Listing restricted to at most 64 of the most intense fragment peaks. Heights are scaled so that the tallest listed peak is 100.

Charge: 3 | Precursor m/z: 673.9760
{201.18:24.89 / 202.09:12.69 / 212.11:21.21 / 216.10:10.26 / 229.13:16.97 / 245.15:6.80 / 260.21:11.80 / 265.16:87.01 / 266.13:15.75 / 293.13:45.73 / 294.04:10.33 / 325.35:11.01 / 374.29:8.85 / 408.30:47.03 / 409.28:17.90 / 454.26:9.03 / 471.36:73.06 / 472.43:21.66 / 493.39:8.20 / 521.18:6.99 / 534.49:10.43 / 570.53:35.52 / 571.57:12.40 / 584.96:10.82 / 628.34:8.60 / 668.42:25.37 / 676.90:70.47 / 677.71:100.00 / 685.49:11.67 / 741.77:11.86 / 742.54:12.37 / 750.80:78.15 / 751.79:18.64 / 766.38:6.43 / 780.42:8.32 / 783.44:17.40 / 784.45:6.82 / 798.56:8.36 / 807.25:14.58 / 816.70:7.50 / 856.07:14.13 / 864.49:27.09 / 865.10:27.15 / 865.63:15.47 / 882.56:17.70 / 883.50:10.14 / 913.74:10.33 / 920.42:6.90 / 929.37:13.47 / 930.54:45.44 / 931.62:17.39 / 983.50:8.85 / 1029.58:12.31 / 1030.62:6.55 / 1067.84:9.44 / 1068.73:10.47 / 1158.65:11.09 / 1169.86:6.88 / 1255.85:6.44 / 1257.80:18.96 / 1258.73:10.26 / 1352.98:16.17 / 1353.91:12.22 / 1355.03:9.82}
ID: no reliable match
Measured neutral mass: 2018.906 Da

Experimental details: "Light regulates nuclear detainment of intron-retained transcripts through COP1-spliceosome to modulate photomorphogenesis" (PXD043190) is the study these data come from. In terms of species, the sample is from Arabidopsis thaliana. The protease used was trypsin. Note that the data were acquired on Orbitrap Fusion with HCD fragmentation. Fragment m/z values are accurate only to about 0.5.